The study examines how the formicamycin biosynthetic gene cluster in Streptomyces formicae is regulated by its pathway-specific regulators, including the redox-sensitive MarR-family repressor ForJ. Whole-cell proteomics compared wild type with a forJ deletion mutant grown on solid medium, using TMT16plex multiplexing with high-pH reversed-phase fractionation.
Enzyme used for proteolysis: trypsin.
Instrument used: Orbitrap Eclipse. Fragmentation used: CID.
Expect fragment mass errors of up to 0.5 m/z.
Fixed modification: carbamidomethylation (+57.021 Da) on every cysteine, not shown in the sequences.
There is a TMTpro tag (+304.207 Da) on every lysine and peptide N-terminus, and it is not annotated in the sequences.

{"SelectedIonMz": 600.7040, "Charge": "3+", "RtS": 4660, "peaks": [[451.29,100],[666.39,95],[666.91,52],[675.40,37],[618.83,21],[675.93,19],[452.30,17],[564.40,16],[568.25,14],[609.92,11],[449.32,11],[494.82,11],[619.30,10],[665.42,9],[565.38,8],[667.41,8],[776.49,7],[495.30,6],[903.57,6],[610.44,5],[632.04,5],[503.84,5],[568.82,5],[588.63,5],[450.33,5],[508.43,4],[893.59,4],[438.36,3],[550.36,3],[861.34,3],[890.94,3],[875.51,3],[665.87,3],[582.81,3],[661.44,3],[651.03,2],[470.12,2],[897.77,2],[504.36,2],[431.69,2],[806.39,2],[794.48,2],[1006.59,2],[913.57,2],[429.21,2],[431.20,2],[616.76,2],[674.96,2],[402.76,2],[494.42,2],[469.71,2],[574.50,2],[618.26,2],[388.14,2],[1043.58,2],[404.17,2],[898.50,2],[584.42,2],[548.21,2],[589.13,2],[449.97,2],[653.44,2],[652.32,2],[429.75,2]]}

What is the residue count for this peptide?
11 residues.

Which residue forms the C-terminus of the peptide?
Residue: lysine (K).

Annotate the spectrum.
451.29 (y1); 564.40 (y2); 665.42 (y3); 794.48 (y4); 806.39 (b5); 893.59 (b6); 1006.59 (b7); 503.84 (b7 2+); 568.25 (b8 2+); 618.83 (b9 2+); 675.40 (b10 2+); 776.49 (y4-H2O); 494.82 (b7-H2O 2+); 609.92 (b9-H2O 2+); 666.39 (b10-H2O 2+); 452.30 (y1 M+1)

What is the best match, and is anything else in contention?
LTVTSSIETIK
Reliability: firm, 99%

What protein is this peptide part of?
UPF0336 protein KY5_4769 (KY5_4769, A0A291QE55), residues 103 to 113.

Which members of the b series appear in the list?
b5, b6, b7, b8, b9 and b10.

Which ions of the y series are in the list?
y1, y2, y3 and y4.

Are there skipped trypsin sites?
The peptide contains none.